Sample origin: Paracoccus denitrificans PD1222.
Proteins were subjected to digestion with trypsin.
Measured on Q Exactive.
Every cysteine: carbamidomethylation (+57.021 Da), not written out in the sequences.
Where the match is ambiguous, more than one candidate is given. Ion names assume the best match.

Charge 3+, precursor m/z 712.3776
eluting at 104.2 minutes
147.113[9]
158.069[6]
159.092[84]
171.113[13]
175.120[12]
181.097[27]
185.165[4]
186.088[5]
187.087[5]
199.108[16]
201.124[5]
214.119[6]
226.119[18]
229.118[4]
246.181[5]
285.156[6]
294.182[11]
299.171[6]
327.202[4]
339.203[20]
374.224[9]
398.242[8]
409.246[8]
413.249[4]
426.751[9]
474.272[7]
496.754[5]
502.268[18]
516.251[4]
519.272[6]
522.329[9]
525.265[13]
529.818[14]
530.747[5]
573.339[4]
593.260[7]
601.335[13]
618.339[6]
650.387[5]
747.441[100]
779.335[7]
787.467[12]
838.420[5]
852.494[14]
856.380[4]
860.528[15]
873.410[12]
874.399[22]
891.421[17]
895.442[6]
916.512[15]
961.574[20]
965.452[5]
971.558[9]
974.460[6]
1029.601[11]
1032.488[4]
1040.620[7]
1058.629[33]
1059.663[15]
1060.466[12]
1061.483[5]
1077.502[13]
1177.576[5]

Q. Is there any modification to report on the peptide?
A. No, nothing to report.

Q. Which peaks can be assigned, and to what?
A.
m/z 147.11: y1+
m/z 159.09: W immonium
m/z 171.11: GI internal
m/z 181.10: PT-H2O internal
m/z 186.09: b2+
m/z 199.11: PT internal
m/z 226.12: PQ internal
m/z 246.18: y2+
m/z 299.17: b3+
m/z 339.20: IPQ internal
m/z 374.22: y6++
m/z 409.25: y3+
m/z 502.27: PQLY internal
m/z 522.33: y4+
m/z 525.27: b5-NH3+
m/z 529.82: y9++
m/z 601.34: PQLYV internal
m/z 650.39: y5+
m/z 747.44: y6+
m/z 860.53: y7+
m/z 873.41: b8-H2O+
m/z 874.40: b8-NH3+
m/z 891.42: b8+
m/z 961.57: y8+
m/z 1040.62: y9-H2O+
m/z 1058.63: y9+
m/z 1060.47: b9-NH3+
m/z 1077.50: b9+

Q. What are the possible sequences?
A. QGIKDFSDWPTIPQLYVK
Match confidence: confident

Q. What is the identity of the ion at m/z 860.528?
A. The ion y7+ gives the peak at m/z 860.528; it corresponds to the last 7 residues (IPQLYVK), charge 1+.

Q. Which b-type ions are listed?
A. b2, b3, b8 and b9.

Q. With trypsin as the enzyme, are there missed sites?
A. 1 missed: after K4.